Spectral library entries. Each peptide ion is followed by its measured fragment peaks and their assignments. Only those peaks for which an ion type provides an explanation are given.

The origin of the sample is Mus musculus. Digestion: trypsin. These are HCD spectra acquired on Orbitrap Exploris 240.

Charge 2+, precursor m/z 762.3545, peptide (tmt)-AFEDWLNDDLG
120.079=8 "Imm-F"
159.089=15 "Imm-W"
189.120=3 "y2"
228.131=3 "int(LN)"
230.074=12 "int(ND)"
230.166=13 "cleaved tag"
273.208=3 "a1"
301.203=10 "b1"
345.099=10 "int(NDD)"
420.276=2 "a2"
448.269=7 "b2"
549.316=3 "a3"
577.308=15 "b3"
674.322=3 "b4-H2O"
692.333=100 "b4"
850.415=15 "a5"
878.409=35 "b5"
963.498=3 "a6"
991.492=6 "b6"
How sure: 99%

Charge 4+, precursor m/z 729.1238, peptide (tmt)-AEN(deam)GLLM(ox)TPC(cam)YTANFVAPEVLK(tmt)
120.079=75 "Imm-F"
136.074=30 "Imm-Y"
199.104=37 "int(TP)"
227.099=49 "int(PE)"
230.167=46 "cleaved tag"
376.270=75 "y1"
489.352=100 "y2"
545.269=44 "b3"
588.419=51 "y3"
593.228=17 "int(PC(cam)YTA)"
602.289=32 "b4"
707.270=26 "int(PC(cam)YTAN)"
715.370=79 "b5"
717.460=31 "y4"
814.510=47 "y5"
828.455=51 "b6"
885.546=29 "y6"
975.489=20 "b7"
1076.531=32 "b8"
How sure: 95%

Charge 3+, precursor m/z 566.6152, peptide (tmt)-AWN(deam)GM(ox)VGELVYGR
112.085=8 "Imm-R-NH3"
136.074=24 "Imm-Y"
158.090=16 "y1-NH3"
159.074=7 "int(GE-CO)"
159.089=7 "Imm-W"
175.116=27 "y1"
185.162=6 "int(LV-CO)"
187.068=15 "int(GE)"
213.156=6 "int(LV)"
215.111=13 "y2-NH3"
230.167=23 "cleaved tag"
232.136=10 "y2"
273.208=8 "a1"
286.136=8 "int(VGE)"
300.150=19 "int(GEL)"
301.202=18 "b1"
378.172=14 "y3-NH3"
395.198=35 "y3"
399.217=7 "int(VGEL)"
459.283=7 "a2"
487.280=18 "b2"
494.265=47 "y4"
602.304=33 "b3"
607.345=54 "y5"
631.333=13 "a4"
659.324=100 "b4"
736.386=20 "y6"
742.359=24 "b5-CH4SO"
793.406=61 "y7"
806.356=48 "b5"
892.473=20 "y8"
How sure: 99%

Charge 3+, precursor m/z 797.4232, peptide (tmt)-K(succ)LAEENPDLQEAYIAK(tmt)
136.074=19 "Imm-Y"
185.089=9 "int(PD-CO)"
201.084=9 "int(AE)"
212.099=5 "int(NP)"
213.084=52 "int(PD)"
226.079=4 "int(EN-H2O)"
230.166=27 "cleaved tag"
241.078=12 "int(EE-H2O)"
242.146=4 "int(LQ)"
244.089=5 "int(EN)"
258.105=14 "int(QE)"
259.089=6 "int(EE)"
321.701=6 "b3++"
326.166=11 "int(PDL)"
327.125=5 "int(NPD)"
329.140=10 "int(QEA)"
376.270=49 "y1"
386.221=5 "b4++"
447.306=97 "y2"
450.741=4 "b5++"
454.222=17 "int(PDLQ)"
458.274=43 "b1"
543.361=8 "a2"
560.388=69 "y3"
571.356=49 "b2"
583.263=7 "int(PDLQE)"
605.286=14 "b8-NH3++"
614.398=7 "a3"
642.392=57 "b3"
723.448=58 "y4"
743.437=12 "a4"
771.432=48 "b4"
794.484=38 "y5"
872.481=10 "a5"
900.473=52 "b5"
923.526=17 "y6"
986.517=12 "a6"
996.502=5 "b6-H2O"
997.492=10 "b6-NH3"
1014.514=100 "b6"
1034.558=5 "y7-NH3"
1051.579=9 "y7"
1208.577=4 "b8-H2O"
1209.572=6 "b8-NH3"
1226.589=37 "b8"
1339.673=9 "b9"
How sure: 90%